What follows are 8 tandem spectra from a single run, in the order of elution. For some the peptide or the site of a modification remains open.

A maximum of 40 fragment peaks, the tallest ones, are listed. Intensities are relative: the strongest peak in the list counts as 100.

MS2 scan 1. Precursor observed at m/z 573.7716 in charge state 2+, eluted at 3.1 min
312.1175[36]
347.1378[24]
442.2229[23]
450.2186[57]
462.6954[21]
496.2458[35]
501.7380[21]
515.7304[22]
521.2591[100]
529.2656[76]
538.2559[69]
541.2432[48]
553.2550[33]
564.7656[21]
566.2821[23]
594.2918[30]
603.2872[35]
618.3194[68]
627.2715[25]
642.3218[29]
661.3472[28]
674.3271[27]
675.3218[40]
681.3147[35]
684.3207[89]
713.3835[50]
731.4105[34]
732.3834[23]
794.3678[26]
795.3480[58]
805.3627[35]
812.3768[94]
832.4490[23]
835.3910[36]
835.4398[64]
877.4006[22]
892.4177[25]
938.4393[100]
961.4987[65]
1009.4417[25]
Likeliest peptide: AHCIQQMTSK
ID confidence: 0.99
Next best: none close
PTMs: none; Monoisotopic mass: 1145.5321 Da; Taxon: Homo sapiens
Fragment assignments:
312.1175[36] [b3]
347.1378[24] [?]
442.2229[23] [?]
450.2186[57] [?]
462.6954[21] [?]
496.2458[35] [?]
501.7380[21] [?]
515.7304[22] [?]
521.2591[100] [?]
529.2656[76] [?]
538.2559[69] [y9^2+]
541.2432[48] [?]
553.2550[33] [b5]
564.7656[21] [parent-H2O^2+]
566.2821[23] [?]
594.2918[30] [y5]
603.2872[35] [?]
618.3194[68] [?]
627.2715[25] [?]
642.3218[29] [?]
661.3472[28] [?]
674.3271[27] [?]
675.3218[40] [?]
681.3147[35] [b6]
684.3207[89] [?]
713.3835[50] [?]
731.4105[34] [?]
732.3834[23] [?]
794.3678[26] [?]
795.3480[58] [?]
805.3627[35] [?]
812.3768[94] [?]
832.4490[23] [?]
835.3910[36] [?]
835.4398[64] [y7]
877.4006[22] [?]
892.4177[25] [?]
938.4393[100] [y8]
961.4987[65] [?]
1009.4417[25] [?]

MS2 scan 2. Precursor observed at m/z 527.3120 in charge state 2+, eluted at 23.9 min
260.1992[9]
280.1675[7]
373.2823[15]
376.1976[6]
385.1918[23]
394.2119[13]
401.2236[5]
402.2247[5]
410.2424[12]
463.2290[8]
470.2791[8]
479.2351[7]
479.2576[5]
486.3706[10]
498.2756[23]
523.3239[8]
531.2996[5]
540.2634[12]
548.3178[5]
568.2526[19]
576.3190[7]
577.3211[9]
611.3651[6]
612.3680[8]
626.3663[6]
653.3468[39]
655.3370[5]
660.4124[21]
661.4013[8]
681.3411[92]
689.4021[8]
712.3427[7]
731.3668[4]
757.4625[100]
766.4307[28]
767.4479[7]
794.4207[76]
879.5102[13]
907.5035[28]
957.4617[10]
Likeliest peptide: [Glu->pyro-Glu]-EGKPC[Propionamide]IIIK
ID confidence: 0.75
Next best: something else (0.25)
Fragment assignments:
260.1992[9] [y2]
280.1675[7] [?]
373.2823[15] [y3]
376.1976[6] [b4-H2O]
385.1918[23] [internal-PC[Propionamide]I]
394.2119[13] [b4]
401.2236[5] [internal-C[Propionamide]II]
402.2247[5] [?]
410.2424[12] [?]
463.2290[8] [?]
470.2791[8] [?]
479.2351[7] [?]
479.2576[5] [?]
486.3706[10] [y4]
498.2756[23] [internal-PC[Propionamide]II]
523.3239[8] [?]
531.2996[5] [?]
540.2634[12] [a5]
548.3178[5] [?]
568.2526[19] [b5]
576.3190[7] [?]
577.3211[9] [?]
611.3651[6] [?]
612.3680[8] [?]
626.3663[6] [?]
653.3468[39] [a6]
655.3370[5] [?]
660.4124[21] [y5]
661.4013[8] [?]
681.3411[92] [b6]
689.4021[8] [?]
712.3427[7] [?]
731.3668[4] [?]
757.4625[100] [y6]
766.4307[28] [a7]
767.4479[7] [?]
794.4207[76] [b7]
879.5102[13] [a8]
907.5035[28] [b8]
957.4617[10] [?]

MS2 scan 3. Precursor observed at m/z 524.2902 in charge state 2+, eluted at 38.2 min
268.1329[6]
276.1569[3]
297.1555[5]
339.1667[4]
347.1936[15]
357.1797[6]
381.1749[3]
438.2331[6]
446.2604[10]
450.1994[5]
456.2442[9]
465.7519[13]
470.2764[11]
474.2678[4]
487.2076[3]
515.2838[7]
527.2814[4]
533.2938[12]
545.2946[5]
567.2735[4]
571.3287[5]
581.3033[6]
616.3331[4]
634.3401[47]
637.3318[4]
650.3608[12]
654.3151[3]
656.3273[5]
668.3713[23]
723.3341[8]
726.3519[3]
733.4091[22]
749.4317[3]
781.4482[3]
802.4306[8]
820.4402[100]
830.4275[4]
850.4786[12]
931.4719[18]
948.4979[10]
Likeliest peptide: VQSVTSVAEK
ID confidence: 0.99
Next best: none close
PTMs: none; Monoisotopic mass: 1046.5608 Da; Taxon: Homo sapiens; Termini: one end was not made by the enzyme
Fragment assignments:
268.1329[6] [?]
276.1569[3] [y2]
297.1555[5] [b3-H2O]
339.1667[4] [?]
347.1936[15] [y3]
357.1797[6] [?]
381.1749[3] [?]
438.2331[6] [?]
446.2604[10] [y4]
450.1994[5] [?]
456.2442[9] [?]
465.7519[13] [y9-H2O^2+]
470.2764[11] [?]
474.2678[4] [?]
487.2076[3] [?]
515.2838[7] [b5]
527.2814[4] [?]
533.2938[12] [y5]
545.2946[5] [?]
567.2735[4] [?]
571.3287[5] [?]
581.3033[6] [?]
616.3331[4] [y6-H2O]
634.3401[47] [y6]
637.3318[4] [?]
650.3608[12] [?]
654.3151[3] [?]
656.3273[5] [?]
668.3713[23] [?]
723.3341[8] [?]
726.3519[3] [?]
733.4091[22] [y7]
749.4317[3] [?]
781.4482[3] [?]
802.4306[8] [y8-H2O]
820.4402[100] [y8]
830.4275[4] [?]
850.4786[12] [?]
931.4719[18] [y9-NH3]
948.4979[10] [y9]

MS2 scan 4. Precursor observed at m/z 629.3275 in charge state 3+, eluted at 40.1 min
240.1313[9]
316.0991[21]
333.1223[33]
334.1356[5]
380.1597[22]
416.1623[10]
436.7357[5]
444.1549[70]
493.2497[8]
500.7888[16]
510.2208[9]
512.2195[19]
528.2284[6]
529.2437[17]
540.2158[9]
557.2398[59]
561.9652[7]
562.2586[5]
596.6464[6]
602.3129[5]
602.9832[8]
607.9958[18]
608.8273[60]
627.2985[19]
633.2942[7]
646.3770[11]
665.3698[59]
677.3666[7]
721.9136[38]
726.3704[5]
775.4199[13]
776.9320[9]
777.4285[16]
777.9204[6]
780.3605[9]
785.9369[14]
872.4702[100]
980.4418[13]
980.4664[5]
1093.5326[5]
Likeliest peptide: [Glu->pyro-Glu]-EGM[Oxidation]QLISEKPETEAVVK
ID confidence: 0.75
Next best: something else (0.25)
Fragment assignments:
240.1313[9] [?]
316.0991[21] [b3]
333.1223[33] [internal-GM[Oxidation]Q]
334.1356[5] [?]
380.1597[22] [b4-CH4SO]
416.1623[10] [a4]
436.7357[5] [y8^2+]
444.1549[70] [b4]
493.2497[8] [?]
500.7888[16] [y9^2+]
510.2208[9] [?]
512.2195[19] [?]
528.2284[6] [internal-PETEA]
529.2437[17] [a5]
540.2158[9] [b5-NH3]
557.2398[59] [b5]
561.9652[7] [?]
562.2586[5] [?]
596.6464[6] [?]
602.3129[5] [?]
602.9832[8] [?]
607.9958[18] [parent-CH4SO^3+]
608.8273[60] [y11^2+]
627.2985[19] [internal-PETEAV]
633.2942[7] [?]
646.3770[11] [y6]
665.3698[59] [y12^2+]
677.3666[7] [?]
721.9136[38] [y13^2+]
726.3704[5] [?]
775.4199[13] [y7]
776.9320[9] [y14-H2O^2+]
777.4285[16] [y14-NH3^2+]
777.9204[6] [?]
780.3605[9] [?]
785.9369[14] [y14^2+]
872.4702[100] [y8]
980.4418[13] [?]
980.4664[5] [?]
1093.5326[5] [b10-H2O]

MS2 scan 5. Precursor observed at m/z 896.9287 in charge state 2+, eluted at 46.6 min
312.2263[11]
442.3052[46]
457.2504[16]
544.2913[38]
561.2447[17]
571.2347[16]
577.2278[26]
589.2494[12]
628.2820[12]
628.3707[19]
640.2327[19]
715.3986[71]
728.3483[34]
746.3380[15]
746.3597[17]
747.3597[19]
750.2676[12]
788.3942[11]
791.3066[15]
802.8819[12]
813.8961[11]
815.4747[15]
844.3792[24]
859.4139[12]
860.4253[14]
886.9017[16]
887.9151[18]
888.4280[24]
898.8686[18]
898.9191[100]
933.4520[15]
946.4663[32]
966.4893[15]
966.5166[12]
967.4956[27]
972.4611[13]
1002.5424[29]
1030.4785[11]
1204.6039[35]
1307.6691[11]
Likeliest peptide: TSN[Deamidated]GDLSDSTVSADPVVK
ID confidence: 0.85
Next best: something else (0.15)
PTMs: deamidation on N3; Monoisotopic mass: 1791.8374 Da; Taxon: Homo sapiens
Fragment assignments:
312.2263[11] [?]
442.3052[46] [y4]
457.2504[16] [?]
544.2913[38] [?]
561.2447[17] [?]
571.2347[16] [b6-H2O]
577.2278[26] [?]
589.2494[12] [b6]
628.2820[12] [?]
628.3707[19] [y6]
640.2327[19] [?]
715.3986[71] [y7]
728.3483[34] [?]
746.3380[15] [?]
746.3597[17] [?]
747.3597[19] [?]
750.2676[12] [?]
788.3942[11] [?]
791.3066[15] [b8]
802.8819[12] [y16^2+]
813.8961[11] [?]
815.4747[15] [?]
844.3792[24] [?]
859.4139[12] [?]
860.4253[14] [?]
886.9017[16] [?]
887.9151[18] [parent-H2O^2+]
888.4280[24] [parent-NH3^2+]
898.8686[18] [?]
898.9191[100] [?]
933.4520[15] [?]
946.4663[32] [?]
966.4893[15] [?]
966.5166[12] [?]
967.4956[27] [?]
972.4611[13] [?]
1002.5424[29] [y10]
1030.4785[11] [?]
1204.6039[35] [y12]
1307.6691[11] [?]

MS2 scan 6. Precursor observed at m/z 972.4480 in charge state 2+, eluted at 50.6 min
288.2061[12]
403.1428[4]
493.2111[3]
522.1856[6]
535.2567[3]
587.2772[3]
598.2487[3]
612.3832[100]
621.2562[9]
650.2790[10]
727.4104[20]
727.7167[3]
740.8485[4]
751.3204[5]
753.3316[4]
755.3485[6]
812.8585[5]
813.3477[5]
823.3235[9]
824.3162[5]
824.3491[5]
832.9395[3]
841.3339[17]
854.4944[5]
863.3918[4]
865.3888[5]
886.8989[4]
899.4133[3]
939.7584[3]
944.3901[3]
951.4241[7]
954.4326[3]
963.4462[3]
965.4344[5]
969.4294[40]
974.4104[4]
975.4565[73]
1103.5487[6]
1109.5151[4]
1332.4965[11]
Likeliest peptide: FATDGEGYKPC[Trioxidation]DPQVIR
ID confidence: 0.90
Next best: none close
PTMs: trioxidation on C11; Monoisotopic mass: 1942.8731 Da; Taxon: Homo sapiens
Fragment assignments:
288.2061[12] [y2]
403.1428[4] [internal-TDGE]
493.2111[3] [?]
522.1856[6] [?]
535.2567[3] [?]
587.2772[3] [?]
598.2487[3] [?]
612.3832[100] [y5]
621.2562[9] [b6]
650.2790[10] [?]
727.4104[20] [y6]
727.7167[3] [?]
740.8485[4] [?]
751.3204[5] [?]
753.3316[4] [?]
755.3485[6] [y13^2+]
812.8585[5] [y14^2+]
813.3477[5] [?]
823.3235[9] [b8-H2O]
824.3162[5] [?]
824.3491[5] [?]
832.9395[3] [?]
841.3339[17] [b8]
854.4944[5] [?]
863.3918[4] [y15^2+]
865.3888[5] [?]
886.8989[4] [?]
899.4133[3] [?]
939.7584[3] [?]
944.3901[3] [?]
951.4241[7] [b9-H2O]
954.4326[3] [?]
963.4462[3] [parent-H2O^2+]
965.4344[5] [?]
969.4294[40] [b9]
974.4104[4] [?]
975.4565[73] [y8]
1103.5487[6] [y9]
1109.5151[4] [?]
1332.4965[11] [b12]

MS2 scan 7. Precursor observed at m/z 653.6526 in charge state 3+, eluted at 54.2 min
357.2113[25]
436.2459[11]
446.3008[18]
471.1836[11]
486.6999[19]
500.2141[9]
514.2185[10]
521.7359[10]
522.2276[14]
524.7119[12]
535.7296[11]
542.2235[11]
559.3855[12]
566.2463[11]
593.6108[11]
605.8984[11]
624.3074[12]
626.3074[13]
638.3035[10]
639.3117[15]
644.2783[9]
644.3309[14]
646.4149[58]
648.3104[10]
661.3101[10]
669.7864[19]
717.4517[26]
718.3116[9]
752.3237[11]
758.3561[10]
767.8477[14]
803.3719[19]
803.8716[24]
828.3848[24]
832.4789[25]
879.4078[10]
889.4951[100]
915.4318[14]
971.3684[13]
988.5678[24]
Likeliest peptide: VSVPTHPEAVGDASLTVVK and an iron(III) ion in place of three protons (+52.911 Da), position not fixed by the fragments
ID confidence: 0.40
Next best: something else (0.60)
Fragment assignments:
357.2113[25] [?]
436.2459[11] [y9-H2O^2+]
446.3008[18] [y4]
471.1836[11] [?]
486.6999[19] [?]
500.2141[9] [?]
514.2185[10] [?]
521.7359[10] [?]
522.2276[14] [?]
524.7119[12] [?]
535.7296[11] [b10^2+]
542.2235[11] [?]
559.3855[12] [y5]
566.2463[11] [?]
593.6108[11] [?]
605.8984[11] [?]
624.3074[12] [?]
626.3074[13] [?]
638.3035[10] [?]
639.3117[15] [?]
644.2783[9] [?]
644.3309[14] [?]
646.4149[58] [y6]
648.3104[10] [?]
661.3101[10] [?]
669.7864[19] [?]
717.4517[26] [y7]
718.3116[9] [?]
752.3237[11] [?]
758.3561[10] [?]
767.8477[14] [?]
803.3719[19] [?]
803.8716[24] [?]
828.3848[24] [y16-H2O^2+]
832.4789[25] [y8]
879.4078[10] [?]
889.4951[100] [y9]
915.4318[14] [?]
971.3684[13] [b9]
988.5678[24] [y10]

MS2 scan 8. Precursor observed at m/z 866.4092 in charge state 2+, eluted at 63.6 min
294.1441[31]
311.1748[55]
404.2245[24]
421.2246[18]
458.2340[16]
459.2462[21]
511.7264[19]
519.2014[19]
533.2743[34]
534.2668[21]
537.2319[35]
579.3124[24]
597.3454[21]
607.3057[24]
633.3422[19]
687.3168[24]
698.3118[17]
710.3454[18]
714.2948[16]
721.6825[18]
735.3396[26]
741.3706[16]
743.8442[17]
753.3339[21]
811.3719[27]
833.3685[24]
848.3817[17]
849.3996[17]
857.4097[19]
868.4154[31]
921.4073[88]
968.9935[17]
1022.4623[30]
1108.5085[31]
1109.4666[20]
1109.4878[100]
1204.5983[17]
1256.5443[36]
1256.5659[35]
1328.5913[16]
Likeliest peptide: NITFFSTN[Deamidated]C[Propionamide]VEGTAR
ID confidence: 0.80
Next best: something else (0.20)
Fragment assignments:
294.1441[31] [?]
311.1748[55] [b3-H2O]
404.2245[24] [y4]
421.2246[18] [?]
458.2340[16] [b4-H2O]
459.2462[21] [?]
511.7264[19] [y9^2+]
519.2014[19] [?]
533.2743[34] [y5]
534.2668[21] [?]
537.2319[35] [?]
579.3124[24] [?]
597.3454[21] [?]
607.3057[24] [?]
633.3422[19] [?]
687.3168[24] [?]
698.3118[17] [?]
710.3454[18] [b6]
714.2948[16] [?]
721.6825[18] [?]
735.3396[26] [?]
741.3706[16] [?]
743.8442[17] [y13-H2O^2+]
753.3339[21] [?]
811.3719[27] [?]
833.3685[24] [?]
848.3817[17] [?]
849.3996[17] [?]
857.4097[19] [parent-H2O^2+]
868.4154[31] [?]
921.4073[88] [y8]
968.9935[17] [?]
1022.4623[30] [y9]
1108.5085[31] [?]
1109.4666[20] [?]
1109.4878[100] [y10]
1204.5983[17] [?]
1256.5443[36] [?]
1256.5659[35] [y11]
1328.5913[16] [b11]

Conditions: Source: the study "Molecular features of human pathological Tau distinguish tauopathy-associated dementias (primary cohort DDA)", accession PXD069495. Taxon: Homo sapiens. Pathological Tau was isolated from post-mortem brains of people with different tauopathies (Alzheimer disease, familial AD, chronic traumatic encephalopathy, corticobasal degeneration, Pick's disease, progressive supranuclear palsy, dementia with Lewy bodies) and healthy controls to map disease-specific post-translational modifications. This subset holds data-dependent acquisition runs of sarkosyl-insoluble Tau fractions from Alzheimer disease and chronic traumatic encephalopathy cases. Sample conditions: material: cerebral cortex; clinical group: chronic traumatic encephalopathy; extract: sarkosyl-insoluble fraction. Digestion protease: trypsin. Recorded on timsTOF Pro.